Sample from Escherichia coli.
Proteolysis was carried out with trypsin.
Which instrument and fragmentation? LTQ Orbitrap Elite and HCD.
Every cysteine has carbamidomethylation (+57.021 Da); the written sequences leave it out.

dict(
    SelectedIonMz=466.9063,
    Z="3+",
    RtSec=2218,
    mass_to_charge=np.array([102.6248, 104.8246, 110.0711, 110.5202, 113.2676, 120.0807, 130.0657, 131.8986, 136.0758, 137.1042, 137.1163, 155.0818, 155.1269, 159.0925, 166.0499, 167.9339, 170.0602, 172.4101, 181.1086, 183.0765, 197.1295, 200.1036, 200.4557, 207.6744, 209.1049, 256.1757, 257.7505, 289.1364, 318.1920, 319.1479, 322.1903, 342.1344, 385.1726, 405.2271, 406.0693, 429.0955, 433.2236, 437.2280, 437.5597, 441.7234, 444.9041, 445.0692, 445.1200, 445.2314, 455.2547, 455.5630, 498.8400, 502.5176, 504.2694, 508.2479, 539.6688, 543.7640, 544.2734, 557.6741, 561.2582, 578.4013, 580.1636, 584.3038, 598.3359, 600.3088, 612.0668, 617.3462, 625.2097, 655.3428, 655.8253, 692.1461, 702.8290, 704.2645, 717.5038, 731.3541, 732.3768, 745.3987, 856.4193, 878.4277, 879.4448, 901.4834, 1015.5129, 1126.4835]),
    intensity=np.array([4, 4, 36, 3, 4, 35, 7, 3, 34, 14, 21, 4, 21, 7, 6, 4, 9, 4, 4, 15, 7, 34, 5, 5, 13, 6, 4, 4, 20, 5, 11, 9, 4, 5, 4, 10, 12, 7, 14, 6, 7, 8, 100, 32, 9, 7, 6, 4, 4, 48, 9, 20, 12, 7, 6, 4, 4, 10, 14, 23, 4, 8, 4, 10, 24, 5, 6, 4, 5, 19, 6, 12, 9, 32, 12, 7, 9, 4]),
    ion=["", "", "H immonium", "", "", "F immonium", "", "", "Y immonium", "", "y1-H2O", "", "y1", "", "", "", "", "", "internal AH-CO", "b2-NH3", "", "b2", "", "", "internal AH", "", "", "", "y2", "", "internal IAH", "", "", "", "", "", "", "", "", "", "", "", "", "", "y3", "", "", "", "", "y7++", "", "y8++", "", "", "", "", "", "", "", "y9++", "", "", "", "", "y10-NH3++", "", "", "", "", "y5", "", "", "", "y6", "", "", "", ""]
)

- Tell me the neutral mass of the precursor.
  1397.697 Da; that is (m/z − 1.00728) times 3.

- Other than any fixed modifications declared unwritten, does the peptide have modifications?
  Yes. To report: a heavy SILAC label on K11.

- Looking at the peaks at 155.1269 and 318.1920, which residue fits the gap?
  Subtraction gives 163.0651, which matches the residue mass of tyrosine (Y) (163.0633).

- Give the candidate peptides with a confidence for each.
  AQIAHFFEHYK(+8), 0.99